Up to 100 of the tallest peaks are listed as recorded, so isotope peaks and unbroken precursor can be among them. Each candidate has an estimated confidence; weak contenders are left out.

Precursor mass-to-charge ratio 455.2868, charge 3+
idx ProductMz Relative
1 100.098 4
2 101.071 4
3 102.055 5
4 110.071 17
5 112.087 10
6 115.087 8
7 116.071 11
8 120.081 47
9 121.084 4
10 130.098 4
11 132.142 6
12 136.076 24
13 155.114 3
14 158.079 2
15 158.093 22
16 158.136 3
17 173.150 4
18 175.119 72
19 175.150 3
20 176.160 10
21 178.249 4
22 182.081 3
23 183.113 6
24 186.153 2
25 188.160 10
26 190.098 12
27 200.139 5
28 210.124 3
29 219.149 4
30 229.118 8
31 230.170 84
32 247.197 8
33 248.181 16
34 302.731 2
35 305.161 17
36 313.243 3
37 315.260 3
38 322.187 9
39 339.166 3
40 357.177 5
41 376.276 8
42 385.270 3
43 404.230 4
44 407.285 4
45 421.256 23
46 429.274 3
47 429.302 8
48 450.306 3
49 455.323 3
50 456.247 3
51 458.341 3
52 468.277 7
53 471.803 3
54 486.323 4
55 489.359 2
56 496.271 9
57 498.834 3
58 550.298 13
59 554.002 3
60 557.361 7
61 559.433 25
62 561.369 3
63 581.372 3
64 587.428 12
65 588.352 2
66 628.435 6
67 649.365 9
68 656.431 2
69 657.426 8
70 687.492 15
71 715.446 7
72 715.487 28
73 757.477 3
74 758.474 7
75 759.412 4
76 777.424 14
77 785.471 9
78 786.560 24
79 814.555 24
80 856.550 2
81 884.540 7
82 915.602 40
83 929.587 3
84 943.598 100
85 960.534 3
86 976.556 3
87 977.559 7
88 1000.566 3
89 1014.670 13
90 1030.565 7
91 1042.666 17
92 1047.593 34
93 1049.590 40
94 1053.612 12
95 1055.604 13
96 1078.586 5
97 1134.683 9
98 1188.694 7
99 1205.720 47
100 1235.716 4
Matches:
  (tmt)-K(tmt)QVEVFR (near certain, 99%)
PTMs: a TMT 6/10/11-plex tag on the N-terminus and a TMT 6/10/11-plex tag on K1 | Formula: C57[13C]8H108N14[15N]2O15 | From protein: Proteasome activator complex subunit 2 (PSME2, Q9UL46) | Position in protein: 15-21 | Organism: Homo sapiens | Order not fixed by the main ion series: none
Ions assigned:
imm. Q 101.071
imm. E 102.055
imm. R-NH3 112.087
imm. F 120.081
imm. F iso1 121.084
y1-NH3 158.093
y1 175.119
internal-VE 229.118
intact tag 230.170
y2-NH3 305.161
y2 322.187
internal-QVE-H2O 339.166
internal-QVE 357.177
y3-NH3 404.230
y3 421.256
internal-QVEV 456.247
y4 550.298
a1 559.433
b1 587.428
y5 649.365
a2 687.492
b2 715.487
y6-H2O 759.412
y6 777.424
a3 786.560
b3 814.555
a4 915.602
b4 943.598
a5 1014.670
b5 1042.666

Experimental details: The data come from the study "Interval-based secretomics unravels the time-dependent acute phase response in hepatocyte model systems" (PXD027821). Sample species: Homo sapiens. The proteins underwent trypsin digestion. For these measurements the instrument was Q Exactive.